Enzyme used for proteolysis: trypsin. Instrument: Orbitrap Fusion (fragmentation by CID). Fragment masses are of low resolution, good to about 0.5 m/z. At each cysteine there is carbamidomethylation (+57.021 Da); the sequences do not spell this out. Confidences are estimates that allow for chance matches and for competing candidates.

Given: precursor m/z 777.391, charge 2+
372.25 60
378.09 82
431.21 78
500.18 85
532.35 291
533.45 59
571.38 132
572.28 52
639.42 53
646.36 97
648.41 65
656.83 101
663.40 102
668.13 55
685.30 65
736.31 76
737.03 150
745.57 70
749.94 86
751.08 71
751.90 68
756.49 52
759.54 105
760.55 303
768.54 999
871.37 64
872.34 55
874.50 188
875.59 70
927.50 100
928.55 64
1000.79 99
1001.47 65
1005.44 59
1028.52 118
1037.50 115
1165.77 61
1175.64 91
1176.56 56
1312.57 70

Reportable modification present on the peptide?
Yes - oxidation on M3.

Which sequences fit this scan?
1. QIM[Oxidation]QYNNNPLFR (confidence 0.99)

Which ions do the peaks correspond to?
parent-18^2 768.54
y6 760.55
y4 532.35
y7 874.50
y8 1037.50
b5-17 663.40
y10^2 656.83
y5 646.36
b4-17 500.18
y10 1312.57
y7 iso1 875.59
b3-17 372.25
y4 iso1 533.45
b8-17 1005.44

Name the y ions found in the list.
y4, y5, y6, y7, y8 and y10.